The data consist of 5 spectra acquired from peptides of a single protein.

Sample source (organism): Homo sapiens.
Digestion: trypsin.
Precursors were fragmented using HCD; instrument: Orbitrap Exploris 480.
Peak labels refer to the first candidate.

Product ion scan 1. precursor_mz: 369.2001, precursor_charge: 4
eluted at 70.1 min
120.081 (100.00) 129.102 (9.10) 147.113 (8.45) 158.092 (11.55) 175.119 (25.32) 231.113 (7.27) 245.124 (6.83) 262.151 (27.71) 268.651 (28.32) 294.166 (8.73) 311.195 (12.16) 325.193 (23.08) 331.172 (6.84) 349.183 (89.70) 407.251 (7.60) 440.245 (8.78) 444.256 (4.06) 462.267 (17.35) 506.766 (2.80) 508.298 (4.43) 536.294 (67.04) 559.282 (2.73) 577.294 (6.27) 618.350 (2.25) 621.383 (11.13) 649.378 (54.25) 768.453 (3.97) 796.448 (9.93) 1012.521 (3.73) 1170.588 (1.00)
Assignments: y1 (175.119) | y2 (262.151) | y3 (349.183) | y4 (462.267) | y5 (577.294) | b2 (294.166) | b3 (407.251) | b4 (536.294) | b4^2 (268.651) | b5 (649.378) | b5^2 (325.193) | b6 (796.448) | b8 (1012.521) | b8^2 (506.766) | y1-17 (158.092) | y2-17 (245.124) | y3-18 (331.172) | y4-18 (444.256) | y5-18 (559.282) | b7-18^2 (440.245) | a4 (508.298) | a5 (621.383) | a6 (768.453) | immonium F (120.081)
Leading candidate: RHIEIFTDLSSR
Probability correct: 0.99

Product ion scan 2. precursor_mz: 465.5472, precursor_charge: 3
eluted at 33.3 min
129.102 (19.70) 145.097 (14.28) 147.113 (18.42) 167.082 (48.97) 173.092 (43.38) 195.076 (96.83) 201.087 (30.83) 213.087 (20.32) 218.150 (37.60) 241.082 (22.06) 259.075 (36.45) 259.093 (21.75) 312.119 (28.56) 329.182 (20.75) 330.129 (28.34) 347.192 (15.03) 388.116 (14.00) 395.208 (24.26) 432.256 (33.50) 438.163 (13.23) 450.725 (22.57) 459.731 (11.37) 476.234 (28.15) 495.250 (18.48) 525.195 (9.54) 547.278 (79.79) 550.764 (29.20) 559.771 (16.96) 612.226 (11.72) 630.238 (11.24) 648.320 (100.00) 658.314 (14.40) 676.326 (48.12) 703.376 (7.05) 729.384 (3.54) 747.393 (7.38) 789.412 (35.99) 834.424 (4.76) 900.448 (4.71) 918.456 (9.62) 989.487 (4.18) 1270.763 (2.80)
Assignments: y1 (147.113) | y2 (218.150) | y3 (347.192) | y4 (476.234) | y5 (547.278) | y6 (648.320) | y7 (747.393) | y8 (834.424) | b2 (259.093) | b3 (330.129) | y1-18 (129.102) | y3-18 (329.182) | y7-18 (729.384) | y12-18^2 (559.771) | b2-18 (241.082) | b3-18 (312.119) | b7-18 (630.238) | int TA-28 (145.097) | int TA (173.092) | int EA (201.087)
Leading candidate: EEASGSSVTAEEAK
Probability correct: 0.99

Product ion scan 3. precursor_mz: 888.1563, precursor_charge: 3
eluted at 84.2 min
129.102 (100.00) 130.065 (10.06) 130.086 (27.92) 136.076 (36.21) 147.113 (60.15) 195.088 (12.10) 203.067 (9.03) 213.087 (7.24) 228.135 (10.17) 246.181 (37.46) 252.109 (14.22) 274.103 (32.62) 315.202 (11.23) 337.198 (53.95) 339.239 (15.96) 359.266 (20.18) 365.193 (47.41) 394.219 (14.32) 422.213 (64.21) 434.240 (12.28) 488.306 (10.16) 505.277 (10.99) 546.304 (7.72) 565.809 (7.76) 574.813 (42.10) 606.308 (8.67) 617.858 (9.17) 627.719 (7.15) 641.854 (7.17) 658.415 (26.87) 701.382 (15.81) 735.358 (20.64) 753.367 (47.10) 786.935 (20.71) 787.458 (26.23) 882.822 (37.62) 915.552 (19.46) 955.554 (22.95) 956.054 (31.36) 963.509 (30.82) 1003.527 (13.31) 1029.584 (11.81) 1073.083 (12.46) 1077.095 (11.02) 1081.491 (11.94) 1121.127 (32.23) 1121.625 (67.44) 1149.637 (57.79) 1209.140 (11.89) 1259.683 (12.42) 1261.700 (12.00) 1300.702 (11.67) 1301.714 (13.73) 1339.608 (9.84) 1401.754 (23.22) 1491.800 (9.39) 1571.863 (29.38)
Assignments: y1 (147.113) | y2 (246.181) | y3 (359.266) | y4 (488.306) | y6 (658.415) | y7 (787.458) | y8 (915.552) | y11 (1300.702) | y12 (1401.754) | y12^2 (701.382) | y14 (1571.863) | y17^2 (955.554) | y20^2 (1121.127) | y21^2 (1149.637) | b3 (228.135) | b4 (365.193) | b5 (422.213) | b7 (606.308) | b8 (753.367) | b10 (963.509) | b11^2 (546.304) | b12^2 (574.813) | b13 (1261.700) | b15 (1491.800) | b23^2 (1209.140) | y1-18 (129.102) | y1-17 (130.086) | y11-18^2 (641.854) | b8-18 (735.358) | b12-18^2 (565.809) | a4 (337.198) | a5 (394.219) | int GH (195.088) | int GGH (252.109) | int PLK (339.239) | y17^2 13C (956.054) | y20^2 13C (1121.625) | y11 13C (1301.714)
Leading candidate: LGGHGPSFPLKGITEQQKEGLEIVK
Probability correct: 0.99

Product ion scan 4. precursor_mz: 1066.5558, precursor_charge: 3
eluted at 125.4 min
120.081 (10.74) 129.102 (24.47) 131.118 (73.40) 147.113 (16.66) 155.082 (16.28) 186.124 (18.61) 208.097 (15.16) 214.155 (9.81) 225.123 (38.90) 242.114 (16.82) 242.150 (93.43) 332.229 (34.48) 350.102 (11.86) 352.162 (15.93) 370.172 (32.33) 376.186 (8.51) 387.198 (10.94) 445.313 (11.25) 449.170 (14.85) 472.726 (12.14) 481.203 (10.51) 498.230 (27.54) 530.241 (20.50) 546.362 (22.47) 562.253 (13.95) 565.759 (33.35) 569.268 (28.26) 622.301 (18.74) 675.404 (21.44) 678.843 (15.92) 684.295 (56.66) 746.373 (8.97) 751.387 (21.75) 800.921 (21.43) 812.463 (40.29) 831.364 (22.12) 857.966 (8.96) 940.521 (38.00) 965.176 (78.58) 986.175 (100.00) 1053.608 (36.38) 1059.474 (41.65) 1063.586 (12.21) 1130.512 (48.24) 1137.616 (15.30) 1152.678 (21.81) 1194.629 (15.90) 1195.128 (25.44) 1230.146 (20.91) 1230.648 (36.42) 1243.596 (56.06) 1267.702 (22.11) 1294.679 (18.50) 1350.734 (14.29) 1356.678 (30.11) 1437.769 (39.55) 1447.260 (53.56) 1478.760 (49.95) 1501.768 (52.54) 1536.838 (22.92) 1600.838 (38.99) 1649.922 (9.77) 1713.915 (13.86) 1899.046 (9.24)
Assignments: y1 (147.113) | y3 (332.229) | y4 (445.313) | y5 (546.362) | y6 (675.404) | y7 (812.463) | y8 (940.521) | y9 (1053.608) | y10 (1152.678) | y11 (1267.702) | y13 (1501.768) | y13^2 (751.387) | y14 (1600.838) | y14^2 (800.921) | y15 (1713.915) | y19^2 (1063.586) | y21^2 (1194.629) | y22^2 (1230.146) | y27^2 (1478.760) | y27^3 (986.175) | b2 (242.150) | y1-18 (129.102) | y12-64 (1350.734) | y13-64 (1437.769) | y14-64 (1536.838) | y15-64 (1649.922) | b2-17 (225.123) | a2 (214.155) | int PGS (242.114) | int SM(ox)D (350.102) | int QPGS (370.172) | int DFL (376.186) | int VSM(ox)D (449.170) | int PGSQQ (498.230) | int PGSQQA (569.268) | immonium F (120.081) | y21^2 13C (1195.128) | y22^2 13C (1230.648)
Leading candidate: IQPGSQQADFLDALIVSM(ox)DVIQHETIGKK
Probability correct: 0.99

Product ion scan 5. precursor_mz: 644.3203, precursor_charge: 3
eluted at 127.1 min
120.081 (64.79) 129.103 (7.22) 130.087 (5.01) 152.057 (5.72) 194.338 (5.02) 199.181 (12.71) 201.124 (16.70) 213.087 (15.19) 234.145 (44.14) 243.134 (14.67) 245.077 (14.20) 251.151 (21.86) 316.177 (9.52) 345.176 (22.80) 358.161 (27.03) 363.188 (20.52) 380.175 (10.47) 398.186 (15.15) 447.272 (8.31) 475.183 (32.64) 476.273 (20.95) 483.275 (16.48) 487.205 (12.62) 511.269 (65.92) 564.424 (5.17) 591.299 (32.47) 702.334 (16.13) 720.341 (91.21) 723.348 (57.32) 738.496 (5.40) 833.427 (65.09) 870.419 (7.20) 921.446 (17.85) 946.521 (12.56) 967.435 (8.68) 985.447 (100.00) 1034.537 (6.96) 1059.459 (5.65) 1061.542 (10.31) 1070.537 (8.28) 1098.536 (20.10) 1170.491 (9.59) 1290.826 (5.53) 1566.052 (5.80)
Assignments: y2 (234.145) | y3 (363.188) | y4 (476.273) | y5 (591.299) | y6 (720.341) | y7 (833.427) | y9 (1061.542) | b2 (251.151) | b3 (398.186) | b4 (511.269) | b6 (723.348) | b7 (870.419) | b8 (985.447) | b9 (1098.536) | y1-18 (129.103) | y1-17 (130.087) | y3-18 (345.176) | y6-18 (702.334) | b3-18 (380.175) | b4-64 (447.272) | b8-64 (921.446) | b8-18 (967.435) | b9-64 (1034.537) | a4 (483.275) | a9 (1070.537) | int PD (213.087) | int LE (243.134) | int ED (245.077) | int LED (358.161) | int PDFD (475.183) | int EDIE (487.205) | immonium F (120.081)
Leading candidate: HLM(ox)LPDFDLLEDIESK
Probability correct: 0.99

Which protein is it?
X-ray repair cross-complementing protein 5 (XRCC5, P13010).

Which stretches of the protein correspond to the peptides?
HLMLPDFDLLEDIESK (82-97), IQPGSQQADFLDALIVSMDVIQHETIGKK (98-126), RHIEIFTDLSSR (130-141), LGGHGPSFPLKGITEQQKEGLEIVK (185-209), EEASGSSVTAEEAK (689-702).

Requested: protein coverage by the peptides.
The sequence coverage is 96 of 732 residues, equal to 13%.